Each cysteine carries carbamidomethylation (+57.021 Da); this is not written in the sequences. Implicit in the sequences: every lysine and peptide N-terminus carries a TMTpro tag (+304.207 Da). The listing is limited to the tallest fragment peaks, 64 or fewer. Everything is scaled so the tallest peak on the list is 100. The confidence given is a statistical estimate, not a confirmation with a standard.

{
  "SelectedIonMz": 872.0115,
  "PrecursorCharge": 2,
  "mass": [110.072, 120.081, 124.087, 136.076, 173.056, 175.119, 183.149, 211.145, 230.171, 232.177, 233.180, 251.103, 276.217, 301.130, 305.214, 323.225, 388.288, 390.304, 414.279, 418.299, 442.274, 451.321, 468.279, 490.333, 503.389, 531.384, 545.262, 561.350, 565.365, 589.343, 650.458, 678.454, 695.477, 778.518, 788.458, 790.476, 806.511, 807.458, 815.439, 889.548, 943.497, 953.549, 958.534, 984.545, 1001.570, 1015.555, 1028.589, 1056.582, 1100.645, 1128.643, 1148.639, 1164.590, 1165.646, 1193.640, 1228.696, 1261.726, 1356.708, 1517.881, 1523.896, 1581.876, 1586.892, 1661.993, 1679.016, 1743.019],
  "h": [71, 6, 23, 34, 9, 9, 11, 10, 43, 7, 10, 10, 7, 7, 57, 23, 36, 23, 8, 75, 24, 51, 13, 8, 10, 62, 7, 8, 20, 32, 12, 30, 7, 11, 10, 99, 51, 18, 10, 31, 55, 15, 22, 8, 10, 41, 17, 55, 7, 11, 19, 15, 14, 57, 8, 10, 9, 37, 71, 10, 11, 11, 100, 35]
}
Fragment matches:
451.32 → y1 +K
565.37 → y2 +N
790.48 → y4 +PQ
418.30 → b1 +L
531.38 → b2 +I
678.45 → b3 +F
806.51 → b4 +Q
953.55 → b5 +M[+15.9949]
1001.57 → y6-CH4SO
1148.64 → y7-CH4SO
1261.73 → y8-CH4SO
889.55 → b5-CH4SO
1228.70 → b8-CH4SO
390.30 → a1
503.39 → a2
650.46 → a3
778.52 → a4
1743.02 → prec
120.08 → imm(F)
305.21 → tag ion
Proposed peptides:
  LIFQM[+15.9949]PQNK | 0.99
Monoisotopic mass: 1742.0046 Da
Backbone bonds with an ion: 7 of 8
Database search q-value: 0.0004

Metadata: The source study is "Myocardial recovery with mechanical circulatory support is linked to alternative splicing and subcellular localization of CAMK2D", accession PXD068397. The biological source of the sample is Homo sapiens. Proteolysis was carried out with trypsin. Run on Q Exactive HF-X. Where isotope peaks gave a fragment's charge, it was converted to its singly charged m/z.